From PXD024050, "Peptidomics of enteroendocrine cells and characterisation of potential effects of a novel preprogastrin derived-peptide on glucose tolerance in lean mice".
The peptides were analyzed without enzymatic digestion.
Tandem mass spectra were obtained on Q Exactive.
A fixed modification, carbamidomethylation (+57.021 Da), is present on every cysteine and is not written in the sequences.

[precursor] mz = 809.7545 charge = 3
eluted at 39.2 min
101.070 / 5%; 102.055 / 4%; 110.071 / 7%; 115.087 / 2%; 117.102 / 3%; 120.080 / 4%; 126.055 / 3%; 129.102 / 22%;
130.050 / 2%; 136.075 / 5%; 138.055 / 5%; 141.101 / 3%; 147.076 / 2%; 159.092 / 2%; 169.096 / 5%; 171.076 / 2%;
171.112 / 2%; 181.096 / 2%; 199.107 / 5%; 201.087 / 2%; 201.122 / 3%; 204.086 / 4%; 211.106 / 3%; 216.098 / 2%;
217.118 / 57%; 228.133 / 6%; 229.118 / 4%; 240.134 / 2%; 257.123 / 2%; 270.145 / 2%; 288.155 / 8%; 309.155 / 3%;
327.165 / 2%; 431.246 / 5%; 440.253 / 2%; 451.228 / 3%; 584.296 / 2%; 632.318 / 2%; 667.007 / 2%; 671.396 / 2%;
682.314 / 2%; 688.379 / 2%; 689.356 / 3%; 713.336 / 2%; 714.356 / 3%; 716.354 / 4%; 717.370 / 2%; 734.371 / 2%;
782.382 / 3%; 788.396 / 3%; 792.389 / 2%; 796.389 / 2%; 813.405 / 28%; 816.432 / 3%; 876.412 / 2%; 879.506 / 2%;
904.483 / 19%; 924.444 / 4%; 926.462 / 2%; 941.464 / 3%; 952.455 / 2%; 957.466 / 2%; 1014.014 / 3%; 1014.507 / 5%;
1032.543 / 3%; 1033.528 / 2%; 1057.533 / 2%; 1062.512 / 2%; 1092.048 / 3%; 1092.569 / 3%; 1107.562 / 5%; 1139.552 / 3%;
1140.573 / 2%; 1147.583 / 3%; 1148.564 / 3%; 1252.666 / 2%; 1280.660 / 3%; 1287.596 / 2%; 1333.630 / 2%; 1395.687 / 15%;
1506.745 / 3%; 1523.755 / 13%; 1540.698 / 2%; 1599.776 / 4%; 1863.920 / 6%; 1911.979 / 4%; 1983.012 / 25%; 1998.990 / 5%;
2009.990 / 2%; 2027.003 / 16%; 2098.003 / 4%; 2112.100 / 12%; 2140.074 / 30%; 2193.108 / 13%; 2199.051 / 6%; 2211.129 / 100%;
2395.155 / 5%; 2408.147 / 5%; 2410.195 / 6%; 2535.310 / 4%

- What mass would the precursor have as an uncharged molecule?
  A neutral mass of 2426.242 Da follows from (m/z − 1.00728) × 3.

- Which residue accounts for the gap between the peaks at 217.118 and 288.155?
  Between the peaks lies a gap of 71.037, matching alanine (A), for which the residue mass is 71.037.

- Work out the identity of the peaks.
  217.118 y2, 288.155 y3, 904.483 y8, 1032.543 y9, 1147.583 y10, 1333.630 y11, 2112.100 y19, 229.118 b2, 671.396 b6, 879.506 b8, 440.253 b8^2, 1280.660 b12, 1395.687 b13, 1523.755 b14, 1863.920 b17, 2027.003 b18, 1014.014 b18^2, 2140.074 b19, 2211.129 b20, 102.055 y1-H2O, 199.107 y2-H2O, 270.145 y3-H2O, 1148.564 y21-H2O^2, 211.106 b2-H2O, 431.246 b8-H2O^2, 632.318 b12-NH3^2, 689.356 b13-H2O^2, 1506.745 b14-NH3, 2009.990 b18-NH3, 2193.108 b20-H2O, 201.122 a2, 141.101 int(AP-CO), 169.096 int(AP), 171.112 int(VA), 216.098 int(GGT), 688.379 int(PSRYIA), 101.070 Imm-Q, 110.071 Imm-H, 136.075 Imm-Y, 159.092 Imm-W, 1014.507 b18^2 13C

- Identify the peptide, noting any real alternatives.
  #1 IDSKKVAHGGTWDQPSRYIAPT, 99%